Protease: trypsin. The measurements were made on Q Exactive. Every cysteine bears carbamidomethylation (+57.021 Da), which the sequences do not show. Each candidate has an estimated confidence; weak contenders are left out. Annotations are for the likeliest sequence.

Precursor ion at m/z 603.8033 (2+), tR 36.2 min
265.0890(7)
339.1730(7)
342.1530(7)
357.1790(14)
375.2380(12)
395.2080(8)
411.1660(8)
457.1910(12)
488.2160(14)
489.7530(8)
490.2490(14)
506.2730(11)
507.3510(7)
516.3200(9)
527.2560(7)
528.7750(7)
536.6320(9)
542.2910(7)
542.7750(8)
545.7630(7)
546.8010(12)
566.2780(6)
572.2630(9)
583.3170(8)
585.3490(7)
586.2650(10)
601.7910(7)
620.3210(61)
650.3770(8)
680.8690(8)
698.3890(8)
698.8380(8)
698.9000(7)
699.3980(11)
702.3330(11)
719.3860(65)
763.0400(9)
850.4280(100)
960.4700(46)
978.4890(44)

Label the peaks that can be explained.
375.2380 -> y3 +SLR; 506.2730 -> y4 +M; 620.3210 -> y5 +N; 719.3860 -> y6 +V; 850.4280 -> y7 +M; 978.4890 -> y8 +Q; 489.7530 -> y8++; 357.1790 -> b3 +DLQ; 488.2160 -> b4 +M; 960.4700 -> y8-H2O; 339.1730 -> b3-H2O

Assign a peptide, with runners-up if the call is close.
1. DLQMVNMSLR 0.99

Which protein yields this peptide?
Prohibitin (CHLRE_12g519350v5, A8J633), residues 92 to 101.

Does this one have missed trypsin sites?
None were missed.

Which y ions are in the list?
y3, y4, y5, y6, y7 and y8.